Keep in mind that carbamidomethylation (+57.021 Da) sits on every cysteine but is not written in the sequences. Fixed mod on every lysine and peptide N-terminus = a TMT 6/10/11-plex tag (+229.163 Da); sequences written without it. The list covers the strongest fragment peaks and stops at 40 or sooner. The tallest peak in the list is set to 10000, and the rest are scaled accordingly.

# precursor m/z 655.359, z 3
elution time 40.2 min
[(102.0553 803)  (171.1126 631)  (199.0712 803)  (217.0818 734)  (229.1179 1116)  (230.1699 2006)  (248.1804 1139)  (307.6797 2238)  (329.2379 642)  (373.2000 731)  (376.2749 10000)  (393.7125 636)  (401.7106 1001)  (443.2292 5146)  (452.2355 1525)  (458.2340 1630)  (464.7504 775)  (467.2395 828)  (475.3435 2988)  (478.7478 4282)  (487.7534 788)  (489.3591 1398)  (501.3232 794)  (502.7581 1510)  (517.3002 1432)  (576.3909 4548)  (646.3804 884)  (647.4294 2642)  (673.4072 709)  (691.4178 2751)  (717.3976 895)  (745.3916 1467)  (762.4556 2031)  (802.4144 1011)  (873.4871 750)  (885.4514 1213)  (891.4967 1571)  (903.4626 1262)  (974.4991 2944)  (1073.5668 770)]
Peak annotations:
376.2749	y1
475.3435	y2
576.3909	y3
691.4178	y4
762.4556	y5
891.4967	y6
329.2379	b1
517.3002	b3
745.3916	b5
802.4144	b6
903.4626	b7
974.4991	b8
1073.5668	b9
673.4072	y4-H2O
873.4871	y6-H2O
885.4514	b7-H2O
717.3976	a5
171.1126	int. AV
199.0712	int. DT-H2O
217.0818	int. DT
229.1179	int. VE
102.0553	imm E
230.1699	tag ion
Candidate sequences:
  VMGPMGTAVEADTVK 0.99
Chemical formula: C79[13C]8H148N18[15N]2O26S2 | Calculated mass: 1963.0524 Da | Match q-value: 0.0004 | Source protein: Thiamine-binding protein (DQK91_14970, A0A6P1ZE65) | Location: 37-51 | Observed mass: 1963.055 Da | Cleavage: one end was not made by the enzyme | Order not shown by the fragments: M2-G3, P4-M5

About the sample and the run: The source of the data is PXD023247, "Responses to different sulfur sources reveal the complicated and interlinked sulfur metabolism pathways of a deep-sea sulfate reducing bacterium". Biological source: Oceanidesulfovibrio marinus. The sample: run type: fraction series; strain: CS1; material: cells. The enzyme used for digestion was trypsin. The fragmentation method was HCD, and the measurements were made on Q Exactive Plus.